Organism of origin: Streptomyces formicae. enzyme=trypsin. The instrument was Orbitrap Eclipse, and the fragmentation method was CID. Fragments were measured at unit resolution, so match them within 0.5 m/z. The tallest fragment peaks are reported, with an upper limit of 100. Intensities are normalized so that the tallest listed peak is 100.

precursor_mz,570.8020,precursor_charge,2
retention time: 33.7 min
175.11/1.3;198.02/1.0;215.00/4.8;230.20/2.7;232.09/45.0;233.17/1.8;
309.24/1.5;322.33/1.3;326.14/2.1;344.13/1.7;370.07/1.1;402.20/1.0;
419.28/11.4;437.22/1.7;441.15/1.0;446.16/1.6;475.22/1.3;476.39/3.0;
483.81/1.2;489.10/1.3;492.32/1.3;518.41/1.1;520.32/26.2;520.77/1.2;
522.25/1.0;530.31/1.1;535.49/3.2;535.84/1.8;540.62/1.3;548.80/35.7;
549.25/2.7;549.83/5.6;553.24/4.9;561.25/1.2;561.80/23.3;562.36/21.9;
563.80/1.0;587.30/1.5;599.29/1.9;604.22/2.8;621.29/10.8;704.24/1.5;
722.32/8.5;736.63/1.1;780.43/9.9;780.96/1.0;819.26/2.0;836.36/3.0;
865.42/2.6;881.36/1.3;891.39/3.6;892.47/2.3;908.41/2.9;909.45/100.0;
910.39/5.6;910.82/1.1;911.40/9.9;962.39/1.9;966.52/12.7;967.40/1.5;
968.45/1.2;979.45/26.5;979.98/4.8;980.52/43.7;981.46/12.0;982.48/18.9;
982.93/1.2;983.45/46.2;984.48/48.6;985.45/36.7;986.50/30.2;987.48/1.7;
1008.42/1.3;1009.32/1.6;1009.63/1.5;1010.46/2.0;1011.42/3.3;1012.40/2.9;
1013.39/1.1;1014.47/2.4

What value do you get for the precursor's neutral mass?
M = (m/z − 1.00728) × 2 = 1139.589 Da.

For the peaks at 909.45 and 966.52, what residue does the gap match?
The step is 57.07; glycine (G) has residue mass 57.02 and matches it.

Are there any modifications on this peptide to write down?
Yes. Modification list: a TMTpro tag on the N-terminus.

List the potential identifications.
(+304.21)-NTPYEGR [0.99]

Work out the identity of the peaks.
- 232.09: y2
- 419.28: b1
- 520.32: b2
- 561.80: precursor-H2O^2
- 604.22: y5-NH3
- 621.29: y5
- 722.32: y6
- 780.43: b4
- 891.39: b5-H2O
- 909.45: b5
- 910.39: b5 13C
- 966.52: b6
- 967.40: b6 13C

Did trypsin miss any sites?
Missed sites: 0.

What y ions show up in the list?
y2, y5 and y6.

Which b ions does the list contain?
b1, b2, b4, b5 and b6.

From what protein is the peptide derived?
Dihydroorotase (pyrC, A0ABY3WT41), residues 399 to 405.